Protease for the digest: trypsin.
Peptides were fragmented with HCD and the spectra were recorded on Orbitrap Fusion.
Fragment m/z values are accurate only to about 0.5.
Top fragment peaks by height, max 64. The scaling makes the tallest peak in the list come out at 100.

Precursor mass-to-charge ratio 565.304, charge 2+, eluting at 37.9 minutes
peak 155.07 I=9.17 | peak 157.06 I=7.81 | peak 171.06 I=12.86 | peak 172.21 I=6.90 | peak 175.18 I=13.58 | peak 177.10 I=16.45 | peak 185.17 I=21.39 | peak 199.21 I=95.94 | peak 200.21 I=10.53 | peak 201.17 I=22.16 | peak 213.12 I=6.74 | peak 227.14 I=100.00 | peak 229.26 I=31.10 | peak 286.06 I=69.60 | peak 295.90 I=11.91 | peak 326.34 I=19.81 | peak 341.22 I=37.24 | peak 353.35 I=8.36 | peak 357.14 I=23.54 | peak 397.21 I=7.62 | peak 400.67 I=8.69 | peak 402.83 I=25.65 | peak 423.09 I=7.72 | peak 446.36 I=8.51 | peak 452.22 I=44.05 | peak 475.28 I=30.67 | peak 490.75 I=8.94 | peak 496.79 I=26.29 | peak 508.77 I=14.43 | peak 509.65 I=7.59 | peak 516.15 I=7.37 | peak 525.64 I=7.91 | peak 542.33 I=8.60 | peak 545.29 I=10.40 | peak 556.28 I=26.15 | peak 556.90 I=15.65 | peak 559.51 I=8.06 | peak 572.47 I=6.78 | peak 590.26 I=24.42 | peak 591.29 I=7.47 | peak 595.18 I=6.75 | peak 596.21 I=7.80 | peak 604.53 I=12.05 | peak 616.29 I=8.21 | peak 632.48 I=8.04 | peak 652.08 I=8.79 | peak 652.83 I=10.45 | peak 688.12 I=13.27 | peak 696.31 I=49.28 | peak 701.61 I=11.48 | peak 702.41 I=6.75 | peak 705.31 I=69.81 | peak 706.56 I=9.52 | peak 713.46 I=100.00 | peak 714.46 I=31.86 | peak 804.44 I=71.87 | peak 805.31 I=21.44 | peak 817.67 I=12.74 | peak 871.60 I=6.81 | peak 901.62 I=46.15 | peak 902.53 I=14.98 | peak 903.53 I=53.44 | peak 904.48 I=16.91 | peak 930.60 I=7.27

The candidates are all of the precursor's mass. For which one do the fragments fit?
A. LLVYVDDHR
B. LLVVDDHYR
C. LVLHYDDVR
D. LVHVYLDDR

B; LLVVDDHYR.

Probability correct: 0.99
Ions assigned: y1-H2O 157.06, y1 175.18, a2 199.21, b2 227.14, y4++ 295.90, b3 326.34, y5++ 353.35, y6++ 402.83, y7++ 452.22, y3 475.28, y8++ 508.77, precursor-H2O++ 556.28, y4 590.26, y4 isotope 591.29, y5 705.31, y6 804.44, y6 isotope 805.31, y7 903.53, y7 isotope 904.48